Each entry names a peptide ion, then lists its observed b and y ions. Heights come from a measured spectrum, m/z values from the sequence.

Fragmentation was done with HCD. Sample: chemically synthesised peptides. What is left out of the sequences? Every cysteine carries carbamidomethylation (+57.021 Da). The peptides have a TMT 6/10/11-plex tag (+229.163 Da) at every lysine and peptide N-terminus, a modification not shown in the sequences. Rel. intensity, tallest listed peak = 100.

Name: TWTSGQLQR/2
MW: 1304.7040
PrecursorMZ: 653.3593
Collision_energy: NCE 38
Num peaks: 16
175.12 100 y_1
303.18 13 y_2
331.22 86 b_1
416.26 10 y_3
517.30 30 b_2
544.32 4 y_4
601.34 15 y_5
618.34 35 b_3
688.37 32 y_6
705.38 29 b_4
762.40 28 b_5
789.42 42 y_7
890.46 97 b_6
975.50 77 y_8
1003.54 34 b_7
1131.60 23 b_8

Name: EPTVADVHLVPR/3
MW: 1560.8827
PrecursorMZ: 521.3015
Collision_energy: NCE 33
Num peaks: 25
175.12 8 y_1
272.17 19 y_2
311.20 100 y_5^2
359.21 23 b_1
360.73 60 y_6^2
371.24 37 y_3
418.24 7 y_7^2
453.76 7 y_8^2
456.27 2 b_2
484.32 91 y_4
503.30 2 y_9^2
539.79 31 b_8^2
553.82 1 y_10^2
557.31 25 b_3
596.33 10 b_9^2
602.35 7 y_11^2
621.38 42 y_5
645.87 3 b_10^2
656.38 19 b_4
720.45 6 y_6
727.42 6 b_5
835.48 9 y_7
842.45 69 b_6
906.52 7 y_8
941.51 24 b_7

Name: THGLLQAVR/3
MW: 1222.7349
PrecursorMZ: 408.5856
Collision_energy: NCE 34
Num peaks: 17
175.12 28 y_1
234.64 100 b_2^2
263.15 98 b_3^2
274.19 6 y_2
293.69 2 y_5^2
319.69 20 b_4^2
331.22 11 b_1
345.22 23 y_3
376.24 3 b_5^2
468.28 7 b_2
473.28 33 y_4
525.30 32 b_3
586.37 26 y_5
638.38 10 b_4
699.45 4 y_6
751.47 2 b_5
756.47 5 y_7

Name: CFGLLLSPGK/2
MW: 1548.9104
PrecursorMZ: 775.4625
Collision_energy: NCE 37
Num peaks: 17
376.28 18 y_1
390.20 41 b_1
433.30 7 y_2
530.35 100 y_3
537.27 15 b_2
594.29 36 b_3
617.38 62 y_4
707.37 61 b_4
730.47 30 y_5
820.46 58 b_5
843.55 19 y_6
933.54 35 b_6
956.63 4 y_7
1013.66 10 y_8
1020.57 29 b_7
1160.72 9 y_9
1174.65 1 b_9

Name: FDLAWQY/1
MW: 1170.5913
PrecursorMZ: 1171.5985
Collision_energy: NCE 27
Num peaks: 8
310.14 1 y_2
377.24 8 b_1
492.27 39 b_2
496.22 1 y_3
605.35 39 b_3
676.39 100 b_4
862.47 70 b_5
990.52 74 b_6

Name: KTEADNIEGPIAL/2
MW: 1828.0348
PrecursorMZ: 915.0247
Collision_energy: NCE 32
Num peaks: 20
203.14 3 y_2
413.28 11 y_4
470.30 5 y_5
559.32 61 b_6^2
587.43 7 b_1
599.34 1 y_6
615.86 39 b_7^2
680.38 64 b_8^2
688.48 1 b_2
708.89 100 b_9^2
757.42 25 b_10^2
813.96 30 b_11^2
817.52 4 b_3
849.48 11 b_12^2
888.56 2 b_4
1003.58 11 b_5
1117.63 14 b_6
1230.71 8 b_7
1359.75 12 b_8
1416.77 9 b_9

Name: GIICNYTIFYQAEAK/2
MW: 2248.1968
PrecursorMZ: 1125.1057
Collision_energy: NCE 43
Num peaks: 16
287.19 94 b_1
376.28 42 y_1
400.28 100 b_2
447.31 38 y_2
513.36 49 b_3
576.36 16 y_3
647.39 18 y_4
673.39 27 b_4
775.45 7 y_5
787.43 41 b_5
938.51 7 y_6
950.50 19 b_6
1051.54 19 b_7
1085.58 3 y_7
1164.63 5 b_8
1311.70 3 b_9

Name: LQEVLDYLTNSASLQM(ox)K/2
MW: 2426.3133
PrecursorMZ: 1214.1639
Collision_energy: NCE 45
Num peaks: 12
343.25 52 b_1
376.28 24 y_1
471.31 54 b_2
523.31 3 y_2
600.36 100 b_3
699.42 44 b_4
812.51 17 b_5
927.53 90 b_6
1090.60 23 b_7
1203.68 7 b_8
1304.73 2 b_9
1418.77 2 b_10

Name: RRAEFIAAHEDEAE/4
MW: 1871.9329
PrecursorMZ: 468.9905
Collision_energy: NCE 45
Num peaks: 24
148.06 48 y_1
193.64 1 b_1^2
219.10 3 y_2
248.16 5 b_4^3
271.69 3 b_2^2
297.18 2 b_5^3
307.21 2 b_3^2
334.87 3 b_6^3
358.55 5 b_7^3
371.73 19 b_4^2
382.23 1 b_8^3
386.27 2 b_1
427.92 4 b_9^3
445.26 18 b_5^2
470.93 5 b_10^3
501.81 27 b_6^2
509.27 16 b_11^3
537.32 100 b_7^2
572.84 100 b_8^2
641.37 10 b_9^2
763.41 1 b_11^2
889.52 1 b_5
1073.64 2 b_7
1144.68 2 b_8

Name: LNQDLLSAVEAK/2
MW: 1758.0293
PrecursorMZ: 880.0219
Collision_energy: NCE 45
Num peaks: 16
343.25 42 b_1
376.28 28 y_1
447.31 29 y_2
457.30 29 b_2
576.36 13 y_3
585.36 13 b_3
675.42 6 y_4
700.38 100 b_4
746.46 4 y_5
813.47 21 b_5
833.49 6 y_6
926.55 9 b_6
946.58 2 y_7
1013.58 6 b_7
1059.66 1 y_8
1084.62 2 b_8